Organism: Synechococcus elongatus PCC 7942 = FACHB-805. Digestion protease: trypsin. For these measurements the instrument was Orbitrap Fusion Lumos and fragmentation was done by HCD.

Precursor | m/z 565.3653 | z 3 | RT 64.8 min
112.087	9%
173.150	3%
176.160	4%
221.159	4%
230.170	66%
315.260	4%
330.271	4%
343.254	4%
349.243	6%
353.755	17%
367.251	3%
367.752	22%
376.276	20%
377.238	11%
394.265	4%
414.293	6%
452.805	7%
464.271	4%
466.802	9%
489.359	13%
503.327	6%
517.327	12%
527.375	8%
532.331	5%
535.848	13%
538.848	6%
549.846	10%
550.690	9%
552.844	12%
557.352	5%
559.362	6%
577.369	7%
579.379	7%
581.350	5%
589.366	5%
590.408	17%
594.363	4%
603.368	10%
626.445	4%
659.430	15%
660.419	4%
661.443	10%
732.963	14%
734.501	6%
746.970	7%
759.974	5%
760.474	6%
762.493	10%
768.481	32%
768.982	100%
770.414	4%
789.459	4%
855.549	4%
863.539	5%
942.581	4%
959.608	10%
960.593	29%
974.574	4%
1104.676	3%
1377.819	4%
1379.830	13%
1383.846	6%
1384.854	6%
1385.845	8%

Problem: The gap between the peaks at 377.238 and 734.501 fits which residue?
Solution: Gap 357.263: lysine (K) with a TMT 6/10/11-plex tag, residue mass 357.258.

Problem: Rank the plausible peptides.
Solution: [TMT6plex]-FK[TMT6plex]PTTATLK[TMT6plex] (confidence 99%)

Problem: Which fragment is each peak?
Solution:
376.276 → y1+
489.359 → y2+
590.408 → y3+
661.443 → y4+
762.493 → y5+
863.539 → y6+
960.593 → y7+
659.430 → y8++
377.238 → b1+
734.501 → b2+
367.752 → b2++
466.802 → b4++
517.327 → b5++
1104.676 → b6+
552.844 → b6++
603.368 → b7++
942.581 → y7-H2O+
594.363 → b7-H2O++
349.243 → a1+
559.362 → p-H2O+++
230.170 → cleaved tag

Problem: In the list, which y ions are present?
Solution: y1, y2, y3, y4, y5, y6, y7 and y8.

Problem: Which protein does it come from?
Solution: Flavoprotein (Synpcc7942_1810, Q31M79), residues 387 to 395; it is shared, with other genes numbering 1.

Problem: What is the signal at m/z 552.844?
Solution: At m/z 552.844 the ion is b6++, which denotes the first 6 residues (FKPTTA), charge 2+.

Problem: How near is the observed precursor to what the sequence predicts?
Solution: By calculation the m/z is 565.3655, which means an error of -0.4 ppm.